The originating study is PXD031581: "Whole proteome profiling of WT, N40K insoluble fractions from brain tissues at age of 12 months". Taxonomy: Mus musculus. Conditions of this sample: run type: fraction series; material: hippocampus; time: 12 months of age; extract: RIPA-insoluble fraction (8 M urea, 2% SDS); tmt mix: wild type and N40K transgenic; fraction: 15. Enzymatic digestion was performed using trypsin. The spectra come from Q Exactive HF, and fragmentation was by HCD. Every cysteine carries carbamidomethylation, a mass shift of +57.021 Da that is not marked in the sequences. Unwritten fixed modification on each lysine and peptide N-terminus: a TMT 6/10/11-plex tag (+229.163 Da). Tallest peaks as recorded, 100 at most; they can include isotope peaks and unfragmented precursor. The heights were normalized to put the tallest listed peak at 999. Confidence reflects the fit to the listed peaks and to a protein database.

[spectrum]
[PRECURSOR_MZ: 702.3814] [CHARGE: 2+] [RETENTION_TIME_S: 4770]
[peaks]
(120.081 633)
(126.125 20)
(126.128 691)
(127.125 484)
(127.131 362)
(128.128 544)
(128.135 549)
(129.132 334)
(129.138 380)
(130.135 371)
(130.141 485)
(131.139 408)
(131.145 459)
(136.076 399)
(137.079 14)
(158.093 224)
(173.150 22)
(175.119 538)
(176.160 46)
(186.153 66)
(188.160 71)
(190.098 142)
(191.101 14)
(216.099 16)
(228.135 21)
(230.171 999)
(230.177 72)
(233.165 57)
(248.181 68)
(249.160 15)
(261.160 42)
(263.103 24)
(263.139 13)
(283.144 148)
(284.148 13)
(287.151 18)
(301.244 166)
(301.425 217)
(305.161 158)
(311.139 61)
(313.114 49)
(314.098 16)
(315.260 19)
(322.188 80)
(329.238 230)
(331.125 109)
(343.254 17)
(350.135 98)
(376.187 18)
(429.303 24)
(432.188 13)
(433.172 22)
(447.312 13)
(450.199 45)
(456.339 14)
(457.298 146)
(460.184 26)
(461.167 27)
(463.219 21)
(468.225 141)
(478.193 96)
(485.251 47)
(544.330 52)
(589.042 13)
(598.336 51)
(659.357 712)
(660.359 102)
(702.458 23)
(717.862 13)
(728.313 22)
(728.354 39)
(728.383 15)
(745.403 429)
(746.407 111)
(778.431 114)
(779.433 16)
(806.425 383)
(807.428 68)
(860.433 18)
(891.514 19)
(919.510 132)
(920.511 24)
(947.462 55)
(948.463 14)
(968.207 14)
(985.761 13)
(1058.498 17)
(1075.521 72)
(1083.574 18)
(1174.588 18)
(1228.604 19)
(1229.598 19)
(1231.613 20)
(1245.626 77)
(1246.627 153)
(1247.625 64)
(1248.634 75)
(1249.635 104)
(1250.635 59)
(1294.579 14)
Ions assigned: 175.119 y1+ +R | 322.188 y2+ +F | 485.251 y3+ +Y | 598.336 y4+ +I | 745.403 y5+ +F | 860.433 y6+ +D | 947.462 y7+ +S | 1075.521 y8+ +Q | 329.238 b1+ +V | 457.298 b2+ +Q | 544.330 b3+ +S | 659.357 b4+ +D | 806.425 b5+ +F | 919.510 b6+ +I | 158.093 y1-NH3+ | 305.161 y2-NH3+ | 468.225 y3-NH3+ | 728.383 y5-NH3+ | 1058.498 y8-NH3+ | 301.244 a1+ | 429.303 a2+ | 778.431 a5+ | 891.514 a6+ | 216.099 int(QS) | 233.165 int(FI-CO) | 261.160 int(FI) | 263.103 int(DF) | 283.144 int(YF-CO) | 311.139 int(YF) | 313.114 int(QSD-H2O) | 331.125 int(QSD) | 350.135 int(SDF) | 376.187 int(DFI) | 463.219 int(SDFI) | 478.193 int(QSDF) | 120.081 imm. F | 136.076 imm. Y | 230.171 intact tag | 126.125 reporter ion | 126.128 reporter ion | 127.125 reporter ion | 127.131 reporter ion | 128.128 reporter ion | 128.135 reporter ion | 129.132 reporter ion | 129.138 reporter ion | 130.135 reporter ion | 130.141 reporter ion | 131.139 reporter ion | 131.145 reporter ion | 137.079 imm. Y iso1 | 284.148 int(YF-CO) iso1 | 660.359 b4+ iso1 | 746.407 y5+ iso1 | 779.433 a5+ iso1 | 807.428 b5+ iso1 | 920.511 b6+ iso1 | 948.463 y7+ iso1
Possible sequences:
1. VQSDFIYFR	0.99
PTMs: only the fixed ones
Elemental formula: C64[13C]4H99N14[15N]O17
Calculated mass: 1402.7448 Da
Explained intensity: 87%
Backbone bonds with an ion: 8 of 8
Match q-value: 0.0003
From protein: DENN domain-containing protein 11 (Dennd11, Q3UHG7)
Residues: 118-126
Protein's organism: Mus musculus
Neutral mass: 1402.748 Da
Residues whose order the peaks leave open: none